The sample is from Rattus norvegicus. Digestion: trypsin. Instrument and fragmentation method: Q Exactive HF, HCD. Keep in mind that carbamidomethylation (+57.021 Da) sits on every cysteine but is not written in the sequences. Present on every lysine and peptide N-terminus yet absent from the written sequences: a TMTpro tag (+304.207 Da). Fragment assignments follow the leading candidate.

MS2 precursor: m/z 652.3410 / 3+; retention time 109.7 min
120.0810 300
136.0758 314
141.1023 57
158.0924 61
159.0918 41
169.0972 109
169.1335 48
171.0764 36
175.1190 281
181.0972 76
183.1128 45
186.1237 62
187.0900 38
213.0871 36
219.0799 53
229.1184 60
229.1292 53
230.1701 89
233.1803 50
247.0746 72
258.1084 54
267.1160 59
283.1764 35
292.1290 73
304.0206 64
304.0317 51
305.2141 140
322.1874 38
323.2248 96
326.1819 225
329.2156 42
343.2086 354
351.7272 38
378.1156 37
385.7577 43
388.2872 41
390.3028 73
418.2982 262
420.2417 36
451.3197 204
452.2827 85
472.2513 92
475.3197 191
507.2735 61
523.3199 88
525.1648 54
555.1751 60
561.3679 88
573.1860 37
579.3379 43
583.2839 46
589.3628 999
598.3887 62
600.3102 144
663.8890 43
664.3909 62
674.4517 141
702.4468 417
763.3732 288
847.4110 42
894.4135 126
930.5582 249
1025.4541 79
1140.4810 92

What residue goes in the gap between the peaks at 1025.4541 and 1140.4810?
A gap of 115.0269 fits aspartate (D), residue mass 115.0269.

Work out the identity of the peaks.
175.12 -> y1 | 343.21 -> y3 | 472.25 -> y4 | 600.31 -> y5 | 763.37 -> y6 | 894.41 -> y7 | 1025.45 -> y8 | 1140.48 -> y9 | 418.30 -> b1 | 475.32 -> b2 | 589.36 -> b3 | 702.45 -> b4 | 930.56 -> b6 | 158.09 -> y1-NH3 | 229.13 -> y2-NH3 | 326.18 -> y3-NH3 | 583.28 -> y5-NH3 | 390.30 -> a1 | 561.37 -> a3 | 674.45 -> a4 | 141.10 -> int. PA-CO | 169.10 -> int. PA | 219.08 -> int. DM-CO | 229.12 -> int. LD | 247.07 -> int. DM | 258.11 -> int. QE | 292.13 -> int. YQ | 378.12 -> int. DMM | 136.08 -> Imm-Y | 305.21 -> cleaved tag

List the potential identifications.
LGNLLDMMYQEPAR
Match probability: 99%